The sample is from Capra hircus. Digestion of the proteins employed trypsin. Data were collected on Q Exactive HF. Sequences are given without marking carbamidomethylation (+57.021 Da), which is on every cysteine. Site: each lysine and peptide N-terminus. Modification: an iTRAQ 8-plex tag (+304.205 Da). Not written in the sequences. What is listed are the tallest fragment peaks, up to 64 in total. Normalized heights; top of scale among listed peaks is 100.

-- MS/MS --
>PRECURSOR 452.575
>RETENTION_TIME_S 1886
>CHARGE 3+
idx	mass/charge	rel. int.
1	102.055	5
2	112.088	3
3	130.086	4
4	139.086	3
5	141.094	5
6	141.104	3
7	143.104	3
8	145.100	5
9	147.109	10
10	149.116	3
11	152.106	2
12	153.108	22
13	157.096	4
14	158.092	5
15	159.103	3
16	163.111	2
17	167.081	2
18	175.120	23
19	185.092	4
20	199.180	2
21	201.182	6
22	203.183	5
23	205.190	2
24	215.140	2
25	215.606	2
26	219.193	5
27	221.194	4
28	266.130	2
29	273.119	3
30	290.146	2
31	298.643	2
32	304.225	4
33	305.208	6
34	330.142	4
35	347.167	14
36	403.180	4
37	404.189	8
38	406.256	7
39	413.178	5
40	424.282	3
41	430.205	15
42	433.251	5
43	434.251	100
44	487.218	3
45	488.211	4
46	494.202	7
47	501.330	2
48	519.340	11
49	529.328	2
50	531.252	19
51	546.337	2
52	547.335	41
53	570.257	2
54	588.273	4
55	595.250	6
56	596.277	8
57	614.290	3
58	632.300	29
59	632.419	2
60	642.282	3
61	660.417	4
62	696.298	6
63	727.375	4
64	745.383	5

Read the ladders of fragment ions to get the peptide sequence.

The 3+ precursor ion, m/z 452.575, has neutral mass 1354.703 Da.

y series | from C-terminus | start H2O + H+ (19.018):
y1 175.120: +156.102 = R
y2 290.146: +115.026 = D
y3 347.167: +57.021 = G
y4 494.202: +147.035 = M(+15.99)
y5 595.250: +101.048 = T
y6 696.298: +101.048 = T
The gap from the last y ion to the whole peptide (MH+) is 659.41, which corresponds to a gap (residues unknown)

Stepping through the b ions from the N-terminus, beginning from a proton (1.007):
b1 434.251: +433.244 = E with the terminal +304.21
b2 547.335: +113.084 = L/I
b3 660.417: +113.082 = L/I

matched_peptide = ELLTTM(ox)GDR; calculated_mass = 1354.707 Da. Caveat: nothing in these steps tells L from I.

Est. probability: 99%
Ion assignments:
* 102.055 = immonium E
* 112.088 = immonium R-NH3
* 158.092 = y1-NH3
* 175.120 = y1
* 215.140 = internal-LT
* 273.119 = y2-NH3
* 290.146 = y2
* 330.142 = y3-NH3
* 347.167 = y3
* 406.256 = a1
* 430.205 = y4-CH4SO
* 434.251 = b1
* 494.202 = y4
* 519.340 = a2
* 529.328 = b2-H2O
* 531.252 = y5-CH4SO
* 547.335 = b2
* 595.250 = y5
* 632.300 = y6-CH4SO
* 660.417 = b3
* 696.298 = y6
* 745.383 = y7-CH4SO